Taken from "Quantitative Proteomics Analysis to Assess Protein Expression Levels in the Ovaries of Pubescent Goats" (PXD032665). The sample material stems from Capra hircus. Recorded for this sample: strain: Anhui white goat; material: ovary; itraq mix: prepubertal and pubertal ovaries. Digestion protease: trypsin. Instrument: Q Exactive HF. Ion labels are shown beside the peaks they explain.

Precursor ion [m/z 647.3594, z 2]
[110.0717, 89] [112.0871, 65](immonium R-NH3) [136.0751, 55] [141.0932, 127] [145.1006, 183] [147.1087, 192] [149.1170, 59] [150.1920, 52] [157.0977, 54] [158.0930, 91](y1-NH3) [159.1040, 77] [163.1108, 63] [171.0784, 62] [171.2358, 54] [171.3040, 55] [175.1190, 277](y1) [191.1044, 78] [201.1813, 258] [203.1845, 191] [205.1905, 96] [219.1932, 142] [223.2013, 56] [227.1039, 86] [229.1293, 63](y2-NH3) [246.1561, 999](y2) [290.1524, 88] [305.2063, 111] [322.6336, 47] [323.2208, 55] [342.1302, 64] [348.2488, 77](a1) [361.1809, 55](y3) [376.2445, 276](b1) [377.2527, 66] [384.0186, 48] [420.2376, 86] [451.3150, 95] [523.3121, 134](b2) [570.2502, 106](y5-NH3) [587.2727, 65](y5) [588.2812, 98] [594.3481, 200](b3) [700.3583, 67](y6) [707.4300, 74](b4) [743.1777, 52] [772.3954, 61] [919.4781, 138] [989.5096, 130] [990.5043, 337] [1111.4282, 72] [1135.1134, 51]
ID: (itraq8)-AFALPEDAR (99%)
Modifications: an iTRAQ 8-plex tag on the N-terminus
Calculated mass: 1292.7032 Da
Precursor mass error: +0.8 ppm
Share of listed intensity explained: 41%
Bonds covered: 7 of 8
Residues whose order the peaks leave open: P5-E6